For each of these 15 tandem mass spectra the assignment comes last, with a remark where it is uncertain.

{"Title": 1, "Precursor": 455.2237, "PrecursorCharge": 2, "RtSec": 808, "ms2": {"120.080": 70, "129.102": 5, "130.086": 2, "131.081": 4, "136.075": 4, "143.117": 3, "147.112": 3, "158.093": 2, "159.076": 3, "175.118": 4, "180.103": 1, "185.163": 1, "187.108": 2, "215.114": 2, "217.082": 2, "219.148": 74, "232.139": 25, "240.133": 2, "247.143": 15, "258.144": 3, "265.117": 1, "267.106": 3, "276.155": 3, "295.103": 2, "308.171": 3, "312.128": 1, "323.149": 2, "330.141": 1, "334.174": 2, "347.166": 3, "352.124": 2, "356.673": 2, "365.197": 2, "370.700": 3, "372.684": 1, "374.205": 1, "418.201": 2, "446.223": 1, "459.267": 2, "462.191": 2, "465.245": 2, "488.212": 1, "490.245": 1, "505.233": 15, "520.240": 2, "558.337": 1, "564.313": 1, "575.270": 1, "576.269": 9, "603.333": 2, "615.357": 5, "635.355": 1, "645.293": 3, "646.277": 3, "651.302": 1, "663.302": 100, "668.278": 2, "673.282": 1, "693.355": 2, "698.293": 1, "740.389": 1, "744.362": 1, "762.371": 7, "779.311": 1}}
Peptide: FVSASADGR (very high, 99%)
Modifications: none | Protein: WD_REPEATS_REGION domain-containing protein (rbc-2, Q9BL05) | Protein positions: 88-96
Marked peaks:
120.08 imm(F)
131.08 int. SA-CO
158.09 y1-NH3
159.08 int. SA
175.12 y1
187.11 int. VS
215.11 y2-NH3
219.15 a2
232.14 y2
240.13 int. VSA-H2O
247.14 b2
258.14 int. VSA
323.15 y7-H2O^2+
330.14 y3-NH3
334.17 b3
347.17 y3
372.68 y8-H2O^2+
418.20 y4
488.21 y5-NH3
505.23 y5
576.27 y6
645.29 y7-H2O
646.28 y7-NH3
663.30 y7
744.36 y8-H2O
762.37 y8

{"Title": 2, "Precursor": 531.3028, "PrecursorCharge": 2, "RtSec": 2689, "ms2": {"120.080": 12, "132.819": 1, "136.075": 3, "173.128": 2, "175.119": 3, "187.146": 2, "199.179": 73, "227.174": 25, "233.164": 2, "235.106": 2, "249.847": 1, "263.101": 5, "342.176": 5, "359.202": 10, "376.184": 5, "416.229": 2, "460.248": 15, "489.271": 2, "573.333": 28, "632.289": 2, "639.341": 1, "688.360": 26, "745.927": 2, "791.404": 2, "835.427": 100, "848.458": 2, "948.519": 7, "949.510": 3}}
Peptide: IIFDITPSR (very high, 99%)
Modifications: none | Protein: Zinc finger CCCH domain-containing protein 14 (sut-2, Q95XU6) | Protein positions: 386-394
Marked peaks:
120.08 imm(F)
175.12 y1
199.18 a2
227.17 b2
235.11 int. FD-CO
263.10 int. FD
342.18 y3-NH3
359.20 y3
376.18 int. IFD
460.25 y4
489.27 b4
573.33 y5
688.36 y6
835.43 y7
948.52 y8

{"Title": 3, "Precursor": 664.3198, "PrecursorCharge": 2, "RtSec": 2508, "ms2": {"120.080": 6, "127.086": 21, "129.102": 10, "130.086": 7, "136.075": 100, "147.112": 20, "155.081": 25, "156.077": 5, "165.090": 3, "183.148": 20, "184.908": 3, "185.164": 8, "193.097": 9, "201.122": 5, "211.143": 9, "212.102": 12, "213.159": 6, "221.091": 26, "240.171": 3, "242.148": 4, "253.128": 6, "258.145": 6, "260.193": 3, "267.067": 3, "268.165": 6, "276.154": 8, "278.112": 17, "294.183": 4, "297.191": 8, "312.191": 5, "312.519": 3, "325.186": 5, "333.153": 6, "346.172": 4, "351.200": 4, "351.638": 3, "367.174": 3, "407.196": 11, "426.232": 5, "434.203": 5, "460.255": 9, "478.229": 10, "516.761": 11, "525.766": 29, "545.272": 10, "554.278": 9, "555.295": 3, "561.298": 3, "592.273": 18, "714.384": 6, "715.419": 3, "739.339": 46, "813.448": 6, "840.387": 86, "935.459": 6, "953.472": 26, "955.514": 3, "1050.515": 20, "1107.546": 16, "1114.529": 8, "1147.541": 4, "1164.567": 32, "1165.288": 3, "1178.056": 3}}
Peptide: YGGPLTFNAMEK (very high, 99%)
Modifications: none | Protein: FACT complex subunit SSRP1-A (hmg-4, P41848) | Protein positions: 399-410
Marked peaks:
120.08 imm(F)
127.09 int. GP-CO
129.10 y1-H2O
130.09 y1-NH3
136.08 imm(Y)
147.11 y1
155.08 int. GP
183.15 int. PL-CO
193.10 a2
211.14 int. PL
212.10 int. GGP
221.09 b2
258.15 y2-H2O
268.17 int. GPL
276.15 y2
278.11 b3
312.19 int. PLT
325.19 int. GGPL
333.15 int. FNA
407.20 y3
434.20 int. TFNA
478.23 y4
516.76 y9-H2O^2+
525.77 y9^2+
545.27 y10-H2O^2+
554.28 y10^2+
592.27 y5
739.34 y6
840.39 y7
935.46 y8-H2O
953.47 y8
1050.52 y9
1107.55 y10
1147.54 y11-NH3
1164.57 y11

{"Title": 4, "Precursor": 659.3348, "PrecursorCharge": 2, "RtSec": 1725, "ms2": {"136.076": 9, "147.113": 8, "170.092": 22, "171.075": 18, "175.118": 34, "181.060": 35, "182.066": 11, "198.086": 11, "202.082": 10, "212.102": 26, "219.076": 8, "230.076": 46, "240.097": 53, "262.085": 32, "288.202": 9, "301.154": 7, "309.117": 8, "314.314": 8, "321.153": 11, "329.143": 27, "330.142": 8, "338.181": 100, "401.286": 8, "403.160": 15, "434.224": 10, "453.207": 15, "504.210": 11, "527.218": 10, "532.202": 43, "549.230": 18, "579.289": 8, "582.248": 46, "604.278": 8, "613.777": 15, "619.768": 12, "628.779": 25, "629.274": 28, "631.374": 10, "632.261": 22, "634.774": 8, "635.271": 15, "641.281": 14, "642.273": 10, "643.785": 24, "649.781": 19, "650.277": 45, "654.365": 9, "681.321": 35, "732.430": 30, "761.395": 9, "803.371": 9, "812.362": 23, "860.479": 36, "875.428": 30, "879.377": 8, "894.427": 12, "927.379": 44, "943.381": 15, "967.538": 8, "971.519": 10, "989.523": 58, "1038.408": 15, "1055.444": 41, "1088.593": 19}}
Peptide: NDVEQTTEIIR (very high, 99%)
Modifications: none | Protein: LIM domain-containing protein unc-95 (unc-95, Q9NEZ5) | Protein positions: 88-98
Marked peaks:
175.12 y1
202.08 a2
230.08 b2
288.20 y2
329.14 b3
401.29 y3
631.37 y5
860.48 y7
971.52 y8-H2O
989.52 y8
1088.59 y9

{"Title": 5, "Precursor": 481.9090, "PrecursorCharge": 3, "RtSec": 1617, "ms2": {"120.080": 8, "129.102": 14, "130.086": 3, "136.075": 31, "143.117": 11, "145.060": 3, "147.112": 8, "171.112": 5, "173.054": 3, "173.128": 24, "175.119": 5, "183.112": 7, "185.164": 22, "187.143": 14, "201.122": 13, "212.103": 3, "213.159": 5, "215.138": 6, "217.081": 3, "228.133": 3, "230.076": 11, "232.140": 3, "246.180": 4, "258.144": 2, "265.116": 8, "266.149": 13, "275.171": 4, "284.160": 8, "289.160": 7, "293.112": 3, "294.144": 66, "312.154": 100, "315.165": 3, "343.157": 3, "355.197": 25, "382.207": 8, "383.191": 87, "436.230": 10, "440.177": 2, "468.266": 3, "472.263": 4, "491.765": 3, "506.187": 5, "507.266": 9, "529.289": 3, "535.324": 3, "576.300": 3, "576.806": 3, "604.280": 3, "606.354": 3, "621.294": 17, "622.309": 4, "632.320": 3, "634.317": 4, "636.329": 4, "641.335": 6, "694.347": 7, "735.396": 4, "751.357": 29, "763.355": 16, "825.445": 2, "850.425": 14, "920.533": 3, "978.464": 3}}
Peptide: YETDLKNEYIR (low, 60%); or other (low, 40%)
Marked peaks:
136.08 imm(Y)
175.12 y1
265.12 a2
293.11 b2
468.27 y7^2+
576.30 y9^2+
576.81 y9^2+ isotope
632.32 y10-NH3^2+
694.35 y5

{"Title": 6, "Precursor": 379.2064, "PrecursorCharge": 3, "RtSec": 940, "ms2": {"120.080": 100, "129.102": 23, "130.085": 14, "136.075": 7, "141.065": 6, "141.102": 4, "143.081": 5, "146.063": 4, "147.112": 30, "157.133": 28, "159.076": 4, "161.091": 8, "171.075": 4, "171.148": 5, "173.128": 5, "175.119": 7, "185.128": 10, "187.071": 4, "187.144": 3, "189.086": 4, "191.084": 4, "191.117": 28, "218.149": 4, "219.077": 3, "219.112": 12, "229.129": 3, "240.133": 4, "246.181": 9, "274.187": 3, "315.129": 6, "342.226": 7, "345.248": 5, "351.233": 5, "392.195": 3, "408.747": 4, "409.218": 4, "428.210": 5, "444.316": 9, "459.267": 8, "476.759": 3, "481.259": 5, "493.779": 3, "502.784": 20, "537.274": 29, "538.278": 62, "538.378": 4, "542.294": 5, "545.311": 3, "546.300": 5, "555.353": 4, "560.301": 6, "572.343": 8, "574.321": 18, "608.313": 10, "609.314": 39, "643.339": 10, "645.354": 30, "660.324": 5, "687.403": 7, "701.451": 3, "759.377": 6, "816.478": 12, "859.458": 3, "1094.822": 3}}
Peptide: MSTDEKVVVK (very high, 99%)
Modifications: none | Protein: Casein kinase II subunit alpha (kin-3, P18334) | Protein positions: 58-67
Marked peaks:
129.10 y1-H2O
130.09 y1-NH3
147.11 y1
173.13 y3^2+
191.08 a2
219.08 b2
246.18 y2
342.23 y6-H2O^2+
345.25 y3
351.23 y6^2+
408.75 y7^2+
444.32 y4
459.27 y8^2+
493.78 y9-H2O^2+
502.78 y9^2+
701.45 y6
816.48 y7

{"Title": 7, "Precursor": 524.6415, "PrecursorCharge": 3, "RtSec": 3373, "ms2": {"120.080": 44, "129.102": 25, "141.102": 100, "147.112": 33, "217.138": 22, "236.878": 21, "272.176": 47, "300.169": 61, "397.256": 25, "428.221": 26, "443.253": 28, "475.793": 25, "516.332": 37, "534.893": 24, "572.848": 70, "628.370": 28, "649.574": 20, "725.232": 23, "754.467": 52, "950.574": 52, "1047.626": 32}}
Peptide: LWQPPPVMIIHLK (very high, 99%)
Modifications: none | Protein: ubiquitinyl hydrolase 1 (usp-50, G5EBW2) | Protein positions: 701-713
Marked peaks:
129.10 y1-H2O
147.11 y1
272.18 a2
300.17 b2
397.26 y3
428.22 b3
475.79 y8^2+
572.85 y10^2+
628.37 y11-NH3^2+
754.47 y6
950.57 y8
1047.63 y9

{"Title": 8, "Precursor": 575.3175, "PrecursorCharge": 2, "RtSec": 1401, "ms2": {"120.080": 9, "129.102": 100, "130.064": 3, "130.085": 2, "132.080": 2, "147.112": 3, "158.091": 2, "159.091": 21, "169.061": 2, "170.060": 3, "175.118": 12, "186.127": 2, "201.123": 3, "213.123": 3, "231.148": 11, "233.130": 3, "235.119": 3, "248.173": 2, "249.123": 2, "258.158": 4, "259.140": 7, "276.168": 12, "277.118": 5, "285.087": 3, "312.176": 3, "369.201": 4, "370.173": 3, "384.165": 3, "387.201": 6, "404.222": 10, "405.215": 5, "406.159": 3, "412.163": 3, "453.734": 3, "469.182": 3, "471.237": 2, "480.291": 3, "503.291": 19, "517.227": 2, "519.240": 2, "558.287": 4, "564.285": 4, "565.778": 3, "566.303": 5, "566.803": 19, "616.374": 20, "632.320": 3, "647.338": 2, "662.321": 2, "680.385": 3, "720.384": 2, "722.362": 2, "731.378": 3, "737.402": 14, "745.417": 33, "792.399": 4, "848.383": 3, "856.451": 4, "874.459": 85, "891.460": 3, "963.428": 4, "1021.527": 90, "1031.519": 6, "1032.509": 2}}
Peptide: KFEELWIGK (moderate, 75%); or other (very low, 25%)
Marked peaks:
120.08 imm(F)
129.10 y1-H2O
130.09 y1-NH3
147.11 y1
159.09 imm(W)
248.17 a2
249.12 int. FE-CO
258.16 b2-H2O
259.14 b2-NH3
276.17 b2
277.12 int. FE
387.20 b3-H2O
405.22 b3
406.16 int. FEE
503.29 y4
517.23 b4-NH3
519.24 int. FEEL
566.30 precursor-H2O^2+
566.80 precursor-NH3^2+
616.37 y5
647.34 b5
745.42 y6
856.45 y7-H2O
874.46 y7
1021.53 y8

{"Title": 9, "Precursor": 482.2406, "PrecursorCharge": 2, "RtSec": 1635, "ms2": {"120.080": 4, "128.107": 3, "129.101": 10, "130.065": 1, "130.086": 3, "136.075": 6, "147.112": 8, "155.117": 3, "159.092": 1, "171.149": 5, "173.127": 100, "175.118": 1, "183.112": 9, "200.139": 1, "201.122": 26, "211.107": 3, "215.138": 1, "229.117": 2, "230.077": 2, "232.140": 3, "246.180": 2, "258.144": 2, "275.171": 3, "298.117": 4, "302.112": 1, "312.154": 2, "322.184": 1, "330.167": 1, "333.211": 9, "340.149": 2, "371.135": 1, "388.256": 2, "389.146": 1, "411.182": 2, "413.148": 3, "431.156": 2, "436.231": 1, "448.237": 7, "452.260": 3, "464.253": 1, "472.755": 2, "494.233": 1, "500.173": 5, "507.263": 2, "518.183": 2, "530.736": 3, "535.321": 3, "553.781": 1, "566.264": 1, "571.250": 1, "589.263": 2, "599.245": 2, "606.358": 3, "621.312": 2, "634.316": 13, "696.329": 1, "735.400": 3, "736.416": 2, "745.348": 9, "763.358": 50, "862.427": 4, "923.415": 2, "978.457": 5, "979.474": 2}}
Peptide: TVEWDSVK (very high, 99%)
Modifications: none | Protein: Arf-GAP with ANK repeat and PH domain-containing protein cnt-1 (cnt-1, Q9XXH8) | Protein positions: 657-664
Marked peaks:
129.10 y1-H2O
130.09 y1-NH3
147.11 y1
159.09 imm(W)
173.13 a2
183.11 b2-H2O
201.12 b2
211.11 int. VE-H2O
229.12 int. VE
246.18 y2
302.11 int. WD
312.15 b3-H2O
330.17 b3
333.21 y3
371.14 int. WDS-H2O
389.15 int. WDS
431.16 int. EWD
448.24 y4
518.18 int. EWDS
634.32 y5
745.35 y6-H2O
763.36 y6
862.43 y7

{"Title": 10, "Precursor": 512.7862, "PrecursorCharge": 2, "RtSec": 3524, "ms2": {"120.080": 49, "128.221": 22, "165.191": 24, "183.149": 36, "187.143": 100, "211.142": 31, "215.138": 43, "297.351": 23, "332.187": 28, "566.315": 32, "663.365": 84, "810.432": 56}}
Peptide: TIFPLFMR (high, 90%)
Modifications: none | Protein: Beta-catenin-like protein 1 N-terminal domain-containing protein (ctnb-1, P91401) | Protein positions: 364-371
Marked peaks:
120.08 imm(F)
187.14 a2
215.14 b2
332.19 y5^2+
566.32 y4
663.37 y5
810.43 y6

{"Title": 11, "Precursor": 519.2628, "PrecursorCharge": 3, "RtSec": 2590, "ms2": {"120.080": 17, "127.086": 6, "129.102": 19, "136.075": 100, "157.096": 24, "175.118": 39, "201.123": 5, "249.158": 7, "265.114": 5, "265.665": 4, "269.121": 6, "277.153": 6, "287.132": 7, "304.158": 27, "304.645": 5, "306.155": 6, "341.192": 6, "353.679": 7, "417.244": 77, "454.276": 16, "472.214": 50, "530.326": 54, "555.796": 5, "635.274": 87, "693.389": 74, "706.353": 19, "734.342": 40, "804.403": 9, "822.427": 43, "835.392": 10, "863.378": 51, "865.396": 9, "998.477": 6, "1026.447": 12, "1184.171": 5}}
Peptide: AREDYVEYLIER (very high, 99%)
Modifications: none | Protein: Pre-mRNA-splicing factor SYF1 (syf-1, P91175) | Protein positions: 186-197
Marked peaks:
136.08 imm(Y)
175.12 y1
249.16 int. YL-CO
265.67 y4^2+
277.15 int. YL
287.13 y2-NH3
304.16 y2
417.24 y3
472.21 b4
530.33 y4
635.27 b5
693.39 y5
734.34 b6
822.43 y6
835.39 a7
863.38 b7
1026.45 b8

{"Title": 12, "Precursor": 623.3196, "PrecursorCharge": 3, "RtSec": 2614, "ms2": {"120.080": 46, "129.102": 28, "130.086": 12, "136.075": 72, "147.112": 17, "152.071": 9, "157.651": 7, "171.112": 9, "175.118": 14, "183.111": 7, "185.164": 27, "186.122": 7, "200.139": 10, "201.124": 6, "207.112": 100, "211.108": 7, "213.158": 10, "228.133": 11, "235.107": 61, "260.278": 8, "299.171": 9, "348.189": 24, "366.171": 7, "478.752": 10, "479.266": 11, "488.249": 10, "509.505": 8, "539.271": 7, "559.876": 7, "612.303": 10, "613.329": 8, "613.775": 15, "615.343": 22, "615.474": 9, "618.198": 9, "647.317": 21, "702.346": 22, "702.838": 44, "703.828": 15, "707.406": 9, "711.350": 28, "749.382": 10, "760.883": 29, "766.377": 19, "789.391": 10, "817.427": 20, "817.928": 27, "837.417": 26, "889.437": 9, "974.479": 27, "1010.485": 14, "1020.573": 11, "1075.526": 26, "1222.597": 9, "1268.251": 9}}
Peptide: AYLVQAFTHASYINNR (very high, 99%)
Modifications: none | Protein: Endoribonuclease dcr-1 (dcr-1, P34529) | Protein positions: 1658-1673
Marked peaks:
120.08 imm(F)
136.08 imm(Y)
175.12 y1
185.16 int. LV-CO
200.14 int. VQ-CO
207.11 a2
213.16 int. LV
228.13 int. VQ
235.11 b2
299.17 int. VQA
348.19 b3
647.32 y11^2+
702.35 y12-H2O^2+
702.84 y12-NH3^2+
711.35 y12^2+
760.88 y13^2+
766.38 y6
817.43 y14^2+
817.93 y14^2+ isotope
837.42 y7
974.48 y8
1075.53 y9
1222.60 y10

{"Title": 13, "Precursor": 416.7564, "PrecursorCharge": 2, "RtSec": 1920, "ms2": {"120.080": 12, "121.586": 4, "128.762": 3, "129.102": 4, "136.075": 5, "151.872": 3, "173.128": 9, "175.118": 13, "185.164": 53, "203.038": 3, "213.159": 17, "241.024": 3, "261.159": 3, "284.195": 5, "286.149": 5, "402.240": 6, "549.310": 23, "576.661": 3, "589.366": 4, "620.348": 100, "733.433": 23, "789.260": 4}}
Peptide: VLAFVQR (very high, 99%)
Modifications: none | Protein: Nuclear Pore complex Protein (npp-3, Q21436) | Protein positions: 1605-1611
Marked peaks:
120.08 imm(F)
175.12 y1
185.16 a2
213.16 b2
284.20 b3
286.15 y2-NH3
402.24 y3
549.31 y4
620.35 y5
733.43 y6

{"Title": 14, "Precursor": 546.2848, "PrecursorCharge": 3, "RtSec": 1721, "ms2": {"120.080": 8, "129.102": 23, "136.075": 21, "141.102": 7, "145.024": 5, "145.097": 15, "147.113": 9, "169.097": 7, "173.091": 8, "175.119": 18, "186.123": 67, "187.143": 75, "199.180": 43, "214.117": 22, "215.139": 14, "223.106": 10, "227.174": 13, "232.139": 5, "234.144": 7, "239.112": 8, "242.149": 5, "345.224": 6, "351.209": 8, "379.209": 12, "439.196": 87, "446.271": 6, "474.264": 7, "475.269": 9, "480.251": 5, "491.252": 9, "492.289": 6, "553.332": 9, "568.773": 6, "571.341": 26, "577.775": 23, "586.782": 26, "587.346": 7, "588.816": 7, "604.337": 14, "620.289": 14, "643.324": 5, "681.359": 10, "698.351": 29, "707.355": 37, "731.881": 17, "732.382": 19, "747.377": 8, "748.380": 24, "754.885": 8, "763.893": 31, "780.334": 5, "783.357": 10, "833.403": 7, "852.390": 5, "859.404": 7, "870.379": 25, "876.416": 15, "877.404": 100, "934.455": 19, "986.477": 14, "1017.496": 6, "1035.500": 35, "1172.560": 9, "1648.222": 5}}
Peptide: KLIDTPVSYEEQSK (high, 90%)
Modifications: none | Protein: Exocyst complex component 2 (sec-5, Q22706) | Protein positions: 343-356
Marked peaks:
129.10 y1-H2O
136.08 imm(Y)
147.11 y1
173.09 y3-NH3^2+
234.14 y2
491.25 y4
553.33 b5-H2O
571.34 b5
620.29 y5
754.89 y13^2+
783.36 y6
852.39 y7-H2O
870.38 y7

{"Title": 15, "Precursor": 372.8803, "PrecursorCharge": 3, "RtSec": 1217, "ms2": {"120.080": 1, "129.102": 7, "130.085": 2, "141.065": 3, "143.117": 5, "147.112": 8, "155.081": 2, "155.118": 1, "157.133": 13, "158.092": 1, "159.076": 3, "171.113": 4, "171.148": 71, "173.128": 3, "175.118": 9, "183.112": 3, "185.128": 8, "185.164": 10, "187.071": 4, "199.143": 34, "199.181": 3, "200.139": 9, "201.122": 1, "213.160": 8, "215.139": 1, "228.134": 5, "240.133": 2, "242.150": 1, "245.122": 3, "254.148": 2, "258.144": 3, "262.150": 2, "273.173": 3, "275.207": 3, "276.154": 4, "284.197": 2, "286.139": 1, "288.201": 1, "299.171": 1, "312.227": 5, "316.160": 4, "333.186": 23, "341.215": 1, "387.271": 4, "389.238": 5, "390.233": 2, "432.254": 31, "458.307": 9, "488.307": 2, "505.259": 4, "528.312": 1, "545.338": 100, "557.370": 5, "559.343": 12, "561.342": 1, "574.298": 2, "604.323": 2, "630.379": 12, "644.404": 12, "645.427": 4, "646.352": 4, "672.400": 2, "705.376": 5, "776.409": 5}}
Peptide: INLATVDDKK (high, 90%)
Modifications: none | Protein: DeHydrogenases, Short chain (dhs-22, Q9XVS9) | Protein positions: 193-202
Marked peaks:
129.10 y1-H2O
130.09 y1-NH3
147.11 y1
200.14 a2
228.13 b2
275.21 y2
341.22 b3
390.23 y3
505.26 y4
604.32 y5
705.38 y6
776.41 y7

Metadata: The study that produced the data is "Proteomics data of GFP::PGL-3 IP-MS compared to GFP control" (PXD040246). Species sampled: Caenorhabditis elegans. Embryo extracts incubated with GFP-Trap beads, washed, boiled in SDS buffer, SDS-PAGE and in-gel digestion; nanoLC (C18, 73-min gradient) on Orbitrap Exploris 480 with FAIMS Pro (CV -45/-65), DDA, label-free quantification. Recorded for this sample: material: embryos; treatment: heat stress (26 °C); extract: GFP-Trap immunoprecipitation. Digestion protease: trypsin. Fragmentation was carried out by HCD, with Orbitrap Exploris 480 as the instrument.